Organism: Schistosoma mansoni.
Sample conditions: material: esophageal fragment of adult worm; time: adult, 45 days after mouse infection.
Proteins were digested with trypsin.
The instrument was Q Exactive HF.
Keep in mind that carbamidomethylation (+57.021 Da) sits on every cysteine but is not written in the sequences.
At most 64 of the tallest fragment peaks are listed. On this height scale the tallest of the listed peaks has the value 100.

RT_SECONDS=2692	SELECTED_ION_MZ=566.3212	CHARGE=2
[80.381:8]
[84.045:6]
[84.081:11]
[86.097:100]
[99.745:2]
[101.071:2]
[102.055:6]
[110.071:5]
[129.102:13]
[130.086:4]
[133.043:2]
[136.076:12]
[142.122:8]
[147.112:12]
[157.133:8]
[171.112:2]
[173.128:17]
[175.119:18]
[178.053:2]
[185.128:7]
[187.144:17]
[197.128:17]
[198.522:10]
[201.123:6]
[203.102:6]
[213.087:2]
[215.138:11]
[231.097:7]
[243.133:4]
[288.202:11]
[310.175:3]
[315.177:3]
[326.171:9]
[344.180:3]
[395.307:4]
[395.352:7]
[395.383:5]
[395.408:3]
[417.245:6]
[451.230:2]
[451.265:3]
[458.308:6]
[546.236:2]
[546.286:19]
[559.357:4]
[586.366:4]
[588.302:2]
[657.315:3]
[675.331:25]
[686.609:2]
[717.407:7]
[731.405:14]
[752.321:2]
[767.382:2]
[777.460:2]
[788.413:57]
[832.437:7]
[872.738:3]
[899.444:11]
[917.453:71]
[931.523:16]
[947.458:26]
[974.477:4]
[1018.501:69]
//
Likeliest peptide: TVTVGDVTAIR (confident)
PTMs: none | Calculated monoisotopic mass: 1130.6295 Da | Share of listed intensity explained: 25% | Bonds covered: 5 of 10 | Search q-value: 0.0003 | Protein match: 14 kDa fatty acid-binding protein (P29498) | Residues: 117-127
Assigned peaks: 86.097 imm L/I, 175.119 y1, 173.128 a2, 931.523 y9, 731.405 y7, 288.202 y2, 201.123 b2, 559.357 y5